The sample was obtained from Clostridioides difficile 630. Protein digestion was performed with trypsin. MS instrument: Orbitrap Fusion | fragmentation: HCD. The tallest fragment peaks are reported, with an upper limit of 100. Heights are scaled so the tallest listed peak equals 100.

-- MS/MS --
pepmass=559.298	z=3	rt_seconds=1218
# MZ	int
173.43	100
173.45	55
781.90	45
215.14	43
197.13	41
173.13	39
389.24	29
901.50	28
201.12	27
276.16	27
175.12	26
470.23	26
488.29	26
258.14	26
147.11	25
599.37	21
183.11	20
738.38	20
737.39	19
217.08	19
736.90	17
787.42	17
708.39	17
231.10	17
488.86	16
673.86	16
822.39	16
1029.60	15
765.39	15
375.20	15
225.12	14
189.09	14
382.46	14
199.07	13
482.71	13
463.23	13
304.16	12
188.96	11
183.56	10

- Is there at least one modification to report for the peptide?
  No, there is none to report.

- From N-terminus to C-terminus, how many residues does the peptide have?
  It contains 15 residues.

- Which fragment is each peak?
  147.11 y1 +K, 276.16 y2 +E, 389.24 y3 +I, 599.37 y5 +PI, 901.50 y8 +TNS, 1029.60 y9 +K, 673.86 y12(2+) +EST, 738.38 y13(2+) +E, 781.90 y14(2+) +S, 201.12 b2 +IS, 765.39 b14(2+), 258.14 y2-H2O, 183.11 b2-H2O, 173.13 a2

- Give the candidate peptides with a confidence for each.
  ISEESTKTNSPIIEK - secure

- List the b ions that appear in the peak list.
  b2 and b14.

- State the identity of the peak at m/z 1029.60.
  What appears at m/z 1029.60 is y9, namely the last 9 residues (KTNSPIIEK), charge 1+.

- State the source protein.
  ABC-type transport system, ATP-binding protein (CD630_01700, Q18CQ9), residues 108 to 122.

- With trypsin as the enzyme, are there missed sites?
  The missed-cleavage count is 1, with no cut after K7.